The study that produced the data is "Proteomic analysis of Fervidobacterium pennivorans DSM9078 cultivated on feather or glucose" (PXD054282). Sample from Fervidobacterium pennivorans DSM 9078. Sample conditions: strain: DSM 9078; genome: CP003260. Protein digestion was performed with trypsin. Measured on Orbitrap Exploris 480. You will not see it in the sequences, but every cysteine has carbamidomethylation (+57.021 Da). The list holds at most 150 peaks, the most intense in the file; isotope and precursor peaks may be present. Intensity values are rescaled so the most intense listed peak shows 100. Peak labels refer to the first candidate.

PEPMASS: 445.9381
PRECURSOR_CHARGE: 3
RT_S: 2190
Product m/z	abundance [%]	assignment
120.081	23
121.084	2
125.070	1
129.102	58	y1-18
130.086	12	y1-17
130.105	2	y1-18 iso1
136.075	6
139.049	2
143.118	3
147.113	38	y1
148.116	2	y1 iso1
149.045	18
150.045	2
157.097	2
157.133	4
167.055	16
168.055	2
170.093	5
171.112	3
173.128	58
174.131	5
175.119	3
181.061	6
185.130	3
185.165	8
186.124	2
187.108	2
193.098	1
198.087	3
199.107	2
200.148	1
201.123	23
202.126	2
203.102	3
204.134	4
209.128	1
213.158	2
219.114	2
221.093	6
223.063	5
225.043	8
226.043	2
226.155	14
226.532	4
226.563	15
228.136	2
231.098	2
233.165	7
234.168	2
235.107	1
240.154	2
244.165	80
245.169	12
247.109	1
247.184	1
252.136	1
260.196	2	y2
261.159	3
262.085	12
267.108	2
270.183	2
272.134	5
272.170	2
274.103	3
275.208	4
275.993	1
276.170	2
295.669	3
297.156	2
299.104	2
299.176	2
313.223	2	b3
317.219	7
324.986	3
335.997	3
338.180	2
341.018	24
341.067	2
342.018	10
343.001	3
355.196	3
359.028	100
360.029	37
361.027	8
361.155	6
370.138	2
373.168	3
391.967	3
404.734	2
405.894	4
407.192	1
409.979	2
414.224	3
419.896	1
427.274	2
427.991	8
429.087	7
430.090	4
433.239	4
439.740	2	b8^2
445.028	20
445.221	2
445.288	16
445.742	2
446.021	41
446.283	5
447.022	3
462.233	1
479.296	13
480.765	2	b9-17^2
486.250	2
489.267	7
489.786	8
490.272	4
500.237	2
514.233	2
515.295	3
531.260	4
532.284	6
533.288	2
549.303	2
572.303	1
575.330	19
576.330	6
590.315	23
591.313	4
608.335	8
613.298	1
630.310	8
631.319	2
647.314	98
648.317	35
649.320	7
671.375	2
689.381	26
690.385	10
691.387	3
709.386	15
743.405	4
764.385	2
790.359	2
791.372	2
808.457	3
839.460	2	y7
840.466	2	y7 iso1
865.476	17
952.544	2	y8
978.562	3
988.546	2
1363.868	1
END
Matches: {"KLAAIDEHVVIK": "probable, 90%"}
PTMs: none | Calculated mass: 1334.7922 Da | Mass error: +0.2 ppm | Explained intensity: 10% | Protein: Probable transaldolase (tal, H9UEJ5) | Measured neutral mass: 1334.792 Da
Probable co-eluting peptide: NM(+15.99)VIGVTEGFKK (3+), giving b2 262.085, y2 275.208, b3 361.155, y4 479.296, b5 531.260, y5 608.335, y6 709.386, y7 808.457, y8 865.476, y9 978.562